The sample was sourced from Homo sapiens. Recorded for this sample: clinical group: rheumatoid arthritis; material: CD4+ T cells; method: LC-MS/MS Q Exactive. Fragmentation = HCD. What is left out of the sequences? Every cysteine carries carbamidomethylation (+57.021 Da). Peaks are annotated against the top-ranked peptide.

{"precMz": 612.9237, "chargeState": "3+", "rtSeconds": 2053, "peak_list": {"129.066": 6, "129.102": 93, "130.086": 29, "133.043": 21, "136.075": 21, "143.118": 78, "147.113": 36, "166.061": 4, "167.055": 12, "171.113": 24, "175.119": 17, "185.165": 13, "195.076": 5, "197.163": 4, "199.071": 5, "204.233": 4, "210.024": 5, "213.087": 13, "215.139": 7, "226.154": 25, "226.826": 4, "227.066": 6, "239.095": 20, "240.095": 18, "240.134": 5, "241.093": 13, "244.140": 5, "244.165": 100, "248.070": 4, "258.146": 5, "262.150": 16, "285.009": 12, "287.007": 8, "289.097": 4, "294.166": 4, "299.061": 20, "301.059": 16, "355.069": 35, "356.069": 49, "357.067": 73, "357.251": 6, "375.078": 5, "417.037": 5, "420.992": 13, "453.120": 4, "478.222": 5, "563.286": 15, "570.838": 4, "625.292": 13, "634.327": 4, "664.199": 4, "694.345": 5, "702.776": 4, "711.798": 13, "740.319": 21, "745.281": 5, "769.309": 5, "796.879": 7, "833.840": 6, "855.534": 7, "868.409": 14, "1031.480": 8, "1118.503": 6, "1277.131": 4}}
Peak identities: imm. C(cam) = 133.043, imm. Y = 136.075, a2+ = 143.118, b2+ = 171.113, y1+ = 175.119, y2-H2O+ = 244.140, y2+ = 262.150, y4+ = 478.222, y5+ = 625.292, y12++ = 711.798, y6+ = 740.319, y13++ = 769.309, y14++ = 833.840, y7+ = 868.409, y8+ = 1031.480, y9+ = 1118.503
Best hit: GLEDGSCSYKDFSESR [0.90]
PTMs: only the fixed ones; Chemical formula: C75H113N21O31S; Calculated monoisotopic mass: 1835.7632 Da; Error: -7.6 ppm; Intensity explained: 27%; Protein match: Heterogeneous nuclear ribonucleoprotein L (HNRNPL, P14866); Measured neutral mass: 1835.749 Da; Order taken from the database: G1-L2, G5-C7, S13-E14